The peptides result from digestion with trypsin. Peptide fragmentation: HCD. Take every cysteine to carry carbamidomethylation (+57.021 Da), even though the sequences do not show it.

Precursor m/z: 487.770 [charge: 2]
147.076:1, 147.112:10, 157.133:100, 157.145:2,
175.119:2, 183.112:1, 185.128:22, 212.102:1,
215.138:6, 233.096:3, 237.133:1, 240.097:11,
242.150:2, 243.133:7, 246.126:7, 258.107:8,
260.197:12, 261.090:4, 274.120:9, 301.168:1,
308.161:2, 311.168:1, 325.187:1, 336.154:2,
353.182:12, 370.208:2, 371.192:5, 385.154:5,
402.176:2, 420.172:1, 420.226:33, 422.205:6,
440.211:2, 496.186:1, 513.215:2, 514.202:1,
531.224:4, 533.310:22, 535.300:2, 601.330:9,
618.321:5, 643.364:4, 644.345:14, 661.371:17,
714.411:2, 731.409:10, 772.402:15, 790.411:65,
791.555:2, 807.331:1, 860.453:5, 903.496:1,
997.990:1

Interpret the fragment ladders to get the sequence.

Precursor: m/z 487.770; charge: 2+; neutral mass: 973.525 Da.

In the y series, reading runs from the C-terminus and begins at water plus a proton (19.018):
y1 147.112: +128.094 = K
y2 260.197: +113.085 = L/I
y3 420.226: +160.029 = C(+57.02)
y4 533.310: +113.084 = L/I
y5 661.371: +128.061 = Q
y6 790.411: +129.040 = E
y7 903.496: +113.085 = L/I
Between the last y ion and the whole peptide (MH+): 71.04 = A

Answer: the peptide is AIEQLCLK, with calculated mass 973.527 Da. Telling L from I takes more than these masses.

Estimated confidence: 0.99
Peak assignments: 147.112 (y1), 157.133 (a2), 185.128 (b2), 215.138 (internal-IE-CO), 240.097 (internal-EQ-H2O), 242.150 (internal-QL), 243.133 (internal-IE), 246.126 (internal-LC-CO), 258.107 (internal-EQ), 260.197 (y2), 274.120 (internal-LC), 353.182 (internal-IEQ-H2O), 371.192 (internal-IEQ), 420.226 (y3), 531.224 (internal-EQLC), 533.310 (y4), 644.345 (y5-NH3), 661.371 (y5), 772.402 (y6-H2O), 790.411 (y6), 903.496 (y7)